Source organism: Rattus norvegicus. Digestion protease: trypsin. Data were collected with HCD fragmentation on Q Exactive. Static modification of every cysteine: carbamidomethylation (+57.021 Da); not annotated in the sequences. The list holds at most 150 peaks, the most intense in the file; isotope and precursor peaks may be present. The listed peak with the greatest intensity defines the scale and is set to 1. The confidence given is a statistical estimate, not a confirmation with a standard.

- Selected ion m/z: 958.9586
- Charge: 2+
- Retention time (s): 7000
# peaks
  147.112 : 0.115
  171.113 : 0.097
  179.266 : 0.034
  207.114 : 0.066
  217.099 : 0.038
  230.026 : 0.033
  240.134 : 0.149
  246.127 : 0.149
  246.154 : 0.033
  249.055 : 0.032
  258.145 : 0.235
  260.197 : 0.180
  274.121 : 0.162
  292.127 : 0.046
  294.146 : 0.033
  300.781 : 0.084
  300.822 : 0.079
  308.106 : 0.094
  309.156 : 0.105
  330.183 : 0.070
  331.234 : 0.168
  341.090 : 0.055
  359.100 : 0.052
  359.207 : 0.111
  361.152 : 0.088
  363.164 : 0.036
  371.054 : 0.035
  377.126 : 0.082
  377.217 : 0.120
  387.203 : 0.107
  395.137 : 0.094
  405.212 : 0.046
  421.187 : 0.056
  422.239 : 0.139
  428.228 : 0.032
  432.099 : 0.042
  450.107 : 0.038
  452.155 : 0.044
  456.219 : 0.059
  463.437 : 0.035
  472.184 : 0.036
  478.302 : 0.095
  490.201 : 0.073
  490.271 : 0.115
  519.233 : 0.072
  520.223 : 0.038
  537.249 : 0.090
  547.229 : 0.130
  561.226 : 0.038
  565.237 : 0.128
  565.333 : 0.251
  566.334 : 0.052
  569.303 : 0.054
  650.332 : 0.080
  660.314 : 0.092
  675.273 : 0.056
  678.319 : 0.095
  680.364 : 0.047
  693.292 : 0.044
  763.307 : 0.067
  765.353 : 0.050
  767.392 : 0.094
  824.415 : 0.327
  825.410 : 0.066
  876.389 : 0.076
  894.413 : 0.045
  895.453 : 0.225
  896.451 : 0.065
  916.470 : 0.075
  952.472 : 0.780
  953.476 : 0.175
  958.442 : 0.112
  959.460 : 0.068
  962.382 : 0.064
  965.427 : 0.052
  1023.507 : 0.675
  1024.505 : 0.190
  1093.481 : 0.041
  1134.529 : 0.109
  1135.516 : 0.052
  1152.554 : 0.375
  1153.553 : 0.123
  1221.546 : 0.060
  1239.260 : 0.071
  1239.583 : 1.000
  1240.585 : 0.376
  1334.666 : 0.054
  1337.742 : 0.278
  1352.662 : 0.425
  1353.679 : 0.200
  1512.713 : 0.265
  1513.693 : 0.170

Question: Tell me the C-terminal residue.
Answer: That is lysine (K).

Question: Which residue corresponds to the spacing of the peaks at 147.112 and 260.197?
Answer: Difference 113.085, in line with leucine or isoleucine (L/I) (residue mass 113.084).

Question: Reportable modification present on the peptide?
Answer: No, nothing to report.

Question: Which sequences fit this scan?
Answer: LGSFCLSEAGAGSDSFALK - 99%

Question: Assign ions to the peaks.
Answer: 147.112 is y1+; 171.113 is b2+; 240.134 is b3-H2O+; 246.127 is int(CL-CO); 258.145 is b3+; 260.197 is y2+; 274.121 is int(CL); 292.127 is int(GSF); 308.106 is int(FC); 331.234 is y3+; 361.152 is int(CLS); 377.126 is int(SFC-H2O); 377.217 is a4+; 387.203 is b4-H2O+; 395.137 is int(SFC); 405.212 is b4+; 421.187 is int(FCL); 478.302 is y4+; 537.249 is a5+; 547.229 is b5-H2O+; 565.237 is b5+; 565.333 is y5+; 566.334 is y5+ 13C; 650.332 is a6+; 660.314 is b6-H2O+; 678.319 is b6+; 680.364 is y6+; 765.353 is b7+; 767.392 is y7+; 824.415 is y8+; 876.389 is b8-H2O+; 894.413 is b8+; 895.453 is y9+; 896.451 is y9+ 13C; 952.472 is y10+; 953.476 is y10+ 13C; 965.427 is b9+; 1023.507 is y11+; 1024.505 is y11+ 13C; 1093.481 is b11+; 1134.529 is y12-H2O+; 1135.516 is y12-NH3+; 1152.554 is y12+; 1153.553 is y12+ 13C; 1239.583 is y13+; 1240.585 is y13+ 13C; 1334.666 is y14-H2O+; 1352.662 is y14+; 1512.713 is y15+

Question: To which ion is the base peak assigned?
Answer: That's y13+ at m/z 1239.583, in other words the last 13 residues (SEAGAGSDSFALK), charge 1+.

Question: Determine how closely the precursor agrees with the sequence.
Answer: Taking 958.9566 as the calculated m/z, the error equals +2.1 ppm.

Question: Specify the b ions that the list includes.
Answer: b2, b3, b4, b5, b6, b7, b8, b9 and b11.

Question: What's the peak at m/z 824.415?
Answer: The ion observed at m/z 824.415 is y8+. It represents the last 8 residues (GSDSFALK), charge 1+.